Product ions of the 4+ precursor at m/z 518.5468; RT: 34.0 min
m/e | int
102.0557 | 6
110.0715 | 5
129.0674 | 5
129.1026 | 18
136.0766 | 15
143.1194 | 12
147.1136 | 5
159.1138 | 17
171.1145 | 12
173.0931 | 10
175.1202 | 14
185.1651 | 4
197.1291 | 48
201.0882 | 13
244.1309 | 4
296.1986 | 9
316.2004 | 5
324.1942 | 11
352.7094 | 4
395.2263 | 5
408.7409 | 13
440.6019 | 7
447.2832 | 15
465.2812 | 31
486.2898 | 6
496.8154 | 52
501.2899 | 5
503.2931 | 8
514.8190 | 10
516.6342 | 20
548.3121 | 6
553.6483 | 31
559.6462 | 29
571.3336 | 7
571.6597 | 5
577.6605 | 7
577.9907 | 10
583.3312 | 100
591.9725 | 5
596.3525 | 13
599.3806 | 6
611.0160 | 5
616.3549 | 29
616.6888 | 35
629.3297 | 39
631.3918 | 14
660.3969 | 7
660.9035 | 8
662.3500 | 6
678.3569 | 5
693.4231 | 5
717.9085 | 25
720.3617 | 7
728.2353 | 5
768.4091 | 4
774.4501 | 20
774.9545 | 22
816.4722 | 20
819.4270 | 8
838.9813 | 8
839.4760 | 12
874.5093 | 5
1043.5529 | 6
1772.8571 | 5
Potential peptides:
  [-17.0265]-QIVAELDKYVIGQKEAKR, probability 99%
Modifications: cyclisation to pyroglutamate on the N-terminus
Molecular formula: C93H155N25O28
Intensity explained: 67%
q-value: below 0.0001
Protein match: ATP-dependent protease ATPase subunit HslU (hslU, A0A1M6EY39)
Position in protein: 8-25
Stretches of unproven order: Q1-I2, G12-Q13, E15-K17
Identified fragments: immonium E = 102.06; immonium Y = 136.08; internal VA-CO = 143.12; internal VA = 171.11; internal AE-CO = 173.09; y1+ = 175.12; a2+ = 197.13; internal AE = 201.09; internal DK = 244.13; a3+ = 296.20; y5++ = 316.20; b3+ = 324.19; b4+ = 395.23; y7++ = 408.74; y11+++ = 440.60; y8++ = 465.28; y4+ = 503.29; y9++ = 514.82; y13+++ = 516.63; y14+++ = 559.65; y15+++ = 583.33; y10++ = 596.35; y16+++ = 616.35; y16+++ iso1 = 616.69; y5+ = 631.39; y11++ = 660.40; y11++ iso1 = 660.90; y12++ = 717.91; y13++ = 774.45; y13++ iso1 = 774.95; y7+ = 816.47; y14++ = 838.98; y14++ iso1 = 839.48; y15++ = 874.51; b9+ = 1043.55

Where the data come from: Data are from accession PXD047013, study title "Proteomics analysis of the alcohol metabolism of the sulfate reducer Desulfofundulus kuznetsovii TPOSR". The specimen is from Desulfofundulus sp. TPOSR. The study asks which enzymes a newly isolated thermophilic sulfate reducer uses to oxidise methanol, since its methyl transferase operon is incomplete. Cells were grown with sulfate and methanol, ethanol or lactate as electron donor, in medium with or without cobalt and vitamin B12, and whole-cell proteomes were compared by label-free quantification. Experimental condition: strain: TPOSR (DSM 110707); genome: GCF_011393055.1; material: cells; treatment: lactate (20 mM) as electron donor; time: mid-exponential phase. Proteolysis: trypsin. Tandem mass spectra were obtained on Orbitrap Exploris 480 by means of HCD fragmentation.